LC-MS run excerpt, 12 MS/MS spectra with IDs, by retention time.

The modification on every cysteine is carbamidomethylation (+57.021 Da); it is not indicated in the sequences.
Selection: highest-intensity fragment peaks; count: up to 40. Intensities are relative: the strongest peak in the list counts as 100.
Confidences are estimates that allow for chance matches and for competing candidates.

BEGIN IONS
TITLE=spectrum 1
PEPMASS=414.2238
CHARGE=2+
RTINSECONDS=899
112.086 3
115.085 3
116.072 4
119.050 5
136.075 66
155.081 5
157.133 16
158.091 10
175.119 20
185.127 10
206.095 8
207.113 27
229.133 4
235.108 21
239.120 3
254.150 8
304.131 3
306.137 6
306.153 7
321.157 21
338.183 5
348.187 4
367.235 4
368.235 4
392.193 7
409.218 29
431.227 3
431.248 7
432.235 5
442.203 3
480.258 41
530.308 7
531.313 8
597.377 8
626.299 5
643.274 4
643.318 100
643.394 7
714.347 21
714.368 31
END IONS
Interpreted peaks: 175.119 [y1 +R], 338.183 [y2 +Y], 409.218 [y3 +A], 480.258 [y4 +A], 643.318 [y5 +Y], 714.347 [y6 +A], 185.127 [b2 +LA], 348.187 [b3 +Y], 158.091 [y1-NH3], 321.157 [y2-NH3], 392.193 [y3-NH3], 626.299 [y5-NH3], 157.133 [a2], 207.113 [int AY-CO], 235.108 [int AY], 112.086 [imm R-NH3], 136.075 [imm Y]
Putative IDs:
1. LAYAAYR, probability 0.99

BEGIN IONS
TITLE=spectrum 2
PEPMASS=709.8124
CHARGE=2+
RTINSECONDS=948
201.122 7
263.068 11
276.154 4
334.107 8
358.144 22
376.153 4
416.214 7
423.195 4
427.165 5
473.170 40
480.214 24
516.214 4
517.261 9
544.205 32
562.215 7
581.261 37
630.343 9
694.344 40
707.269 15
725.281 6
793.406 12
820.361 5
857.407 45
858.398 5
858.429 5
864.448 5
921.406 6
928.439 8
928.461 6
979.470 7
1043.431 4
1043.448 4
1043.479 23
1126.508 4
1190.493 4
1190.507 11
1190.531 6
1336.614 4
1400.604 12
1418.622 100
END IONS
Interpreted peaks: 276.154 [y2 +EK], 423.195 [y3 +M(ox)], 480.214 [y4 +G], 581.261 [y5 +T], 694.344 [y6 +L], 857.407 [y7 +Y], 928.439 [y8 +A], 1043.479 [y9 +D], 1190.507 [y10 +M(ox)], 376.153 [b3 +EVM(ox)], 562.215 [b5 +DA], 725.281 [b6 +Y], 416.214 [y4-CH4SO], 517.261 [y5-CH4SO], 630.343 [y6-CH4SO], 793.406 [y7-CH4SO], 864.448 [y8-CH4SO], 979.470 [y9-CH4SO], 1126.508 [y10-CH4SO], 358.144 [b3-H2O], 473.170 [b4-H2O], 544.205 [b5-H2O], 707.269 [b6-H2O], 820.361 [b7-H2O], 921.406 [b8-H2O], 201.122 [a2], 1418.622 [precursor], 263.068 [int M(ox)D], 334.107 [int M(ox)DA]
Putative IDs:
1. EVM(ox)DAYLTGM(ox)EK, probability 0.99

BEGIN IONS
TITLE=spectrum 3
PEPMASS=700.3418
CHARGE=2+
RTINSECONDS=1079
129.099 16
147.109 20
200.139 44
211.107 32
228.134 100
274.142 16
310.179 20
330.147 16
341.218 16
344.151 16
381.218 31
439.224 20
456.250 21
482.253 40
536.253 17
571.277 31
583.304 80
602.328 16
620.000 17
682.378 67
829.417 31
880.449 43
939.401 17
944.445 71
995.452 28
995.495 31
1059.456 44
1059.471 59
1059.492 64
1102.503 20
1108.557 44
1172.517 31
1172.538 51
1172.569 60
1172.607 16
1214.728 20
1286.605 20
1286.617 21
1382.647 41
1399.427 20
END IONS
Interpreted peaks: 310.179 [y2 +YK], 381.218 [y3 +A], 482.253 [y4 +T], 583.304 [y5 +T], 682.378 [y6 +V], 829.417 [y7 +M(ox)], 944.445 [y8 +D], 1059.471 [y9 +D], 1172.538 [y10 +L], 1286.605 [y11 +N], 228.134 [b2 +LN], 341.218 [b3 +L], 456.250 [b4 +D], 571.277 [b5 +D], 880.449 [y8-CH4SO], 1108.557 [y10-CH4SO], 211.107 [b2-NH3], 439.224 [b4-NH3], 200.139 [a2], 274.142 [int TTA]
Putative IDs:
1. LNLDDM(ox)VTTAYK, probability 0.99

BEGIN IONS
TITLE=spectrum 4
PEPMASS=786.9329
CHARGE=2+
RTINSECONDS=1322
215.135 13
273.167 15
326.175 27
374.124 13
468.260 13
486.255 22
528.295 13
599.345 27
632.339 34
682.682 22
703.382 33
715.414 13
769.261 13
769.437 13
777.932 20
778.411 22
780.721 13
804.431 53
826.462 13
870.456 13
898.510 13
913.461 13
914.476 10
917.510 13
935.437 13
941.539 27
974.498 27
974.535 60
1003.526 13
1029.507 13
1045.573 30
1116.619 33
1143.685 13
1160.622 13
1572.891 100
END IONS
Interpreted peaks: 632.339 [y6], 703.382 [y7 +A], 804.431 [y8 +T], 917.510 [y9 +L], 974.535 [y10 +G], 1045.573 [y11 +A], 1116.619 [y12 +A], 215.135 [b2 +IT], 528.295 [b5 +ELA], 599.345 [b6 +A], 769.437 [b8 +GL], 941.539 [b10 +TA], 326.175 [b3-H2O], 777.932 [precursor-H2O²⁺], 778.411 [precursor-NH3²⁺]
Putative IDs:
1. ITELAAGLTAGLDTAR, probability 0.99

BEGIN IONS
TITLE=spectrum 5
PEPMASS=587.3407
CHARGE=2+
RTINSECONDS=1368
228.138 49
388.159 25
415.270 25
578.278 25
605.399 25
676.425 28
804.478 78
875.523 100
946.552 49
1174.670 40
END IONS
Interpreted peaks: 676.425 [y6], 804.478 [y7 +Q], 875.523 [y8 +A], 946.552 [y9 +A], 228.138 [b2 +LN]
Putative IDs:
1. LNAAQALAFVR, probability 0.90

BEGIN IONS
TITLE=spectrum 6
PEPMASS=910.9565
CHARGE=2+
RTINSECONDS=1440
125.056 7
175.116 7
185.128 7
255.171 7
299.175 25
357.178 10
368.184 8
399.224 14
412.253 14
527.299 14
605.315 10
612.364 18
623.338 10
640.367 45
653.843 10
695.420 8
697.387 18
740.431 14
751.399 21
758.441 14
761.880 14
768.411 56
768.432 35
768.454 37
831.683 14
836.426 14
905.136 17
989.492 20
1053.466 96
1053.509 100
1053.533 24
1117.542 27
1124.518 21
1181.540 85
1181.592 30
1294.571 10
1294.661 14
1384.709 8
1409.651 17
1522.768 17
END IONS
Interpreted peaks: 175.116 [y1 +R], 1053.466 [y8], 1124.518 [y9 +A], 1181.540 [y10 +G], 1409.651 [y12 +DI], 761.880 [y13²⁺ +L], 299.175 [b3 +GLQ], 412.253 [b4 +L], 640.367 [b6 +DI], 697.387 [b7 +G], 768.432 [b8 +A], 1384.709 [b13], 1117.542 [y10-CH4SO], 623.338 [b6-NH3], 751.399 [b8-NH3], 740.431 [a8], 357.178 [int QLD], 399.224 [int LDIG]
Putative IDs:
1. GLQLDIGAPPQFM(ox)DFR, probability 0.90

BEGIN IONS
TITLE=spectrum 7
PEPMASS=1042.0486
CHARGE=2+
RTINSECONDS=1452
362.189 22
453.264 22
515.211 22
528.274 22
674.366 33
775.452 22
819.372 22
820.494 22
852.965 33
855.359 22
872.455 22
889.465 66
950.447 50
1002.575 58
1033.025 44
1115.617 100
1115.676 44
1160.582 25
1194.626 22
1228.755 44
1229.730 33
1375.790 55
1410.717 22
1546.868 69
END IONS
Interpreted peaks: 889.465 [y8], 1002.575 [y9 +L], 1375.790 [y12 +FLL], 1546.868 [y14 +GN], 852.965 [y16²⁺ +GT], 855.359 [b8], 1194.626 [b11 +LLL], 872.455 [y8-NH3], 950.447 [b9-H2O], 1033.025 [precursor-H2O²⁺]
Putative IDs:
1. NTYGTGNFLLLNTGETIVR, probability 0.90

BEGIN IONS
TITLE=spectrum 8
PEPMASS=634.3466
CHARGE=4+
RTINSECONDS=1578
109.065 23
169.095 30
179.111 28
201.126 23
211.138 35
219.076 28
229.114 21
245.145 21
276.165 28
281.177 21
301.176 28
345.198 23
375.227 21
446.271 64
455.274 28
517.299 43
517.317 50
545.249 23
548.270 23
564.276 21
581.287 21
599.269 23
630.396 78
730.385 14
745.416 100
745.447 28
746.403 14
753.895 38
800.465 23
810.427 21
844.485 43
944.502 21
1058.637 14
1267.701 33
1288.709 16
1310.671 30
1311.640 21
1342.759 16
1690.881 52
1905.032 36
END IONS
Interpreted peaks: 276.165 [y2 +TR], 446.271 [y4 +AV], 517.317 [y5 +A], 630.396 [y6 +I], 745.416 [y7 +D], 844.485 [y8 +V], 219.076 [b2 +M(ox)A], 753.895 [b15²⁺], 810.427 [b16²⁺ +I], 1690.881 [b17 +A], 545.249 [b6-H2O]
Putative IDs:
1. M(ox)ASSAVPEALHSIPVIAVDIAAVTR, probability 0.90

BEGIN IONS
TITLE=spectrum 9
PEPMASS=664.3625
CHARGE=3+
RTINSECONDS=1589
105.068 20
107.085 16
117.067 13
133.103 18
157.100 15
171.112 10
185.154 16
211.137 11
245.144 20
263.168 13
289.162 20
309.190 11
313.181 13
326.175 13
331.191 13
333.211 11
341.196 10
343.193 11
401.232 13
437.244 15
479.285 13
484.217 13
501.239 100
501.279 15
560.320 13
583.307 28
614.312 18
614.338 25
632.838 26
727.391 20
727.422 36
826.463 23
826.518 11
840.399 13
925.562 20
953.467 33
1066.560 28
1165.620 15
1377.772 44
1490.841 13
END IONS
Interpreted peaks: 289.162 [y3 +GGR], 501.239 [y5 +PD], 614.338 [y6 +L], 727.422 [y7 +L], 826.463 [y8 +V], 925.562 [y9 +V], 171.112 [b2 +VA], 953.467 [b10], 1066.560 [b11 +I], 1165.620 [b12 +V], 1377.772 [b14 +VL], 1490.841 [b15 +L], 484.217 [y5-NH3], 326.175 [int LPD]
Putative IDs:
1. VAEEAGPDALIVVLLPDGGR, probability 0.90

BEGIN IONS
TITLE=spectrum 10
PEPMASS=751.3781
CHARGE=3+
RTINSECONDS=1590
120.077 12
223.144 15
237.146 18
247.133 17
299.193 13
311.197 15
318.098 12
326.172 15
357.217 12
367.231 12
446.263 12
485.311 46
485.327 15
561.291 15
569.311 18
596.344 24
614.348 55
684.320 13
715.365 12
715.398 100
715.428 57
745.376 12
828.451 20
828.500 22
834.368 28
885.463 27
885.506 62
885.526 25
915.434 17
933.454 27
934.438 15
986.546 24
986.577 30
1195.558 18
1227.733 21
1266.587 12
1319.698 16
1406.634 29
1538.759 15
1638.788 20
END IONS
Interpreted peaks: 485.311 [y5], 614.348 [y6 +E], 715.398 [y7 +T], 885.506 [y9 +GI], 986.546 [y10 +T], 1319.698 [y13 +FDA], 834.368 [b8], 933.454 [b9 +V], 1195.558 [b11 +FD], 1266.587 [b12 +A], 1638.788 [b16], 596.344 [y6-H2O], 915.434 [b9-H2O], 1406.634 [b14-H2O], 745.376 [precursor-H2O³⁺]
Putative IDs:
1. WADSFGGLVFDATGITEPAGLK, probability 0.90

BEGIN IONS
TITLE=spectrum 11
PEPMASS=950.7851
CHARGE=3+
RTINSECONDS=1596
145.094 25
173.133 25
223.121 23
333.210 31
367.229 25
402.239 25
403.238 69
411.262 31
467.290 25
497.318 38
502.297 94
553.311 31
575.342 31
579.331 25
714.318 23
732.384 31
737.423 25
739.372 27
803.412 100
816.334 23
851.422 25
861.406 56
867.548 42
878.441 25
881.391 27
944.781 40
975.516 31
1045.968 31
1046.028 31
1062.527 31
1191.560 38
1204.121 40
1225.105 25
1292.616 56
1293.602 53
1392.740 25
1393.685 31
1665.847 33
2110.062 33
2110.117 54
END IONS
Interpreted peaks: 403.238 [y3 +VER], 502.297 [y4 +V], 803.412 [y6 +DW], 1062.527 [y8 +CV], 1191.560 [y9 +E], 1292.616 [y10 +T], 732.384 [b7], 861.406 [b8 +E], 944.781 [precursor-H2O³⁺]
Putative IDs:
1. VAM(ox)FPAVEPDDVSALTECVDWVVER, probability 0.90

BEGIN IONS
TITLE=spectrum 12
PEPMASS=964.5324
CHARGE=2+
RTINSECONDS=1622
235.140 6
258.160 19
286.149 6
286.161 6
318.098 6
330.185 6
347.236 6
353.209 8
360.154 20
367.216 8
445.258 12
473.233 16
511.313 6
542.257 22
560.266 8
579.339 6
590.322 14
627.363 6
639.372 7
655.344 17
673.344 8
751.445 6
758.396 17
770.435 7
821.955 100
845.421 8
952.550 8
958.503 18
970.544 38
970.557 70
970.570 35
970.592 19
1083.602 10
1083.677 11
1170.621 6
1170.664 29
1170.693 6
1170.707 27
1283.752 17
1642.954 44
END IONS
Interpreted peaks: 590.322 [y5], 970.557 [y9], 1170.664 [y11 +SL], 1283.752 [y12 +L], 821.955 [y15²⁺ +PDF], 286.149 [b2 +WV], 758.396 [b6], 845.421 [b7 +S], 958.503 [b8 +L], 952.550 [y9-H2O], 258.160 [a2], 360.154 [int PDF]
Putative IDs:
1. WVPDFLSLPIAVENSLK, probability 0.90

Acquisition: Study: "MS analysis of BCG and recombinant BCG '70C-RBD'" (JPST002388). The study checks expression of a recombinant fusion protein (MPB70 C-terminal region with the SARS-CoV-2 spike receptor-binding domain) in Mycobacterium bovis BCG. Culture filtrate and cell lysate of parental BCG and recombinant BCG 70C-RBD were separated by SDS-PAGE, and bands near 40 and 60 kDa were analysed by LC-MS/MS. Conditions of this sample: organism: Mycobacterium bovis BCG; medium: Sauton medium; extract: SDS-PAGE gel band, in-gel trypsin digest. The digest was prepared with trypsin. The instrument in this experiment was TripleTOF 5600.